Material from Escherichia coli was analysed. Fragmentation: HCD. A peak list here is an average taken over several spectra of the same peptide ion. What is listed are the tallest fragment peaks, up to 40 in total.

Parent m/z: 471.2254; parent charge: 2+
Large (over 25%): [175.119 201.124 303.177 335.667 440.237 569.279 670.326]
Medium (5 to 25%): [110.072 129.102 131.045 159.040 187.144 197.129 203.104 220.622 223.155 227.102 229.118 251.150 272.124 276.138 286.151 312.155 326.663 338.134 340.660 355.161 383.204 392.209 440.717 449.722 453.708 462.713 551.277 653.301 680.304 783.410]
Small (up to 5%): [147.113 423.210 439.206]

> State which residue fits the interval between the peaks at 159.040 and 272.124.
The distance between the peaks is 113.084, which fits the residue mass of leucine or isoleucine (L/I), 113.084.

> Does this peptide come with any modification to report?
Affirmative: carbamylation on the N-terminus.

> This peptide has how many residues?
Its length is 7 residues.

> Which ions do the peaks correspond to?
175.119 (y1) | 303.177 (y2) | 440.237 (y3) | 569.279 (y4) | 670.326 (y5) | 335.667 (y5²⁺) | 783.410 (y6) | 392.209 (y6²⁺) | 159.040 (b1) | 272.124 (b2) | 286.151 (y2-NH3) | 423.210 (y3-NH3) | 551.277 (y4-H2O) | 276.138 (y4-H2O²⁺) | 653.301 (y5-NH3) | 326.663 (y5-H2O²⁺) | 383.204 (y6-H2O²⁺) | 355.161 (b3-H2O) | 131.045 (a1) | 462.713 (precursor-NH3²⁺) | 110.072 (imm H)

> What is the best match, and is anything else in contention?
(carb)-DLTEHQR (confidence 0.99)

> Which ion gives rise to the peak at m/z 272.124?
mz=272.124; ion=b2; description=the first 2 residues (DL), charge 1+

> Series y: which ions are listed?
y1, y2, y3, y4, y5 and y6.

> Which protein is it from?
Fe/S biogenesis protein NfuA (nfuA, P63020), residues 179 to 185.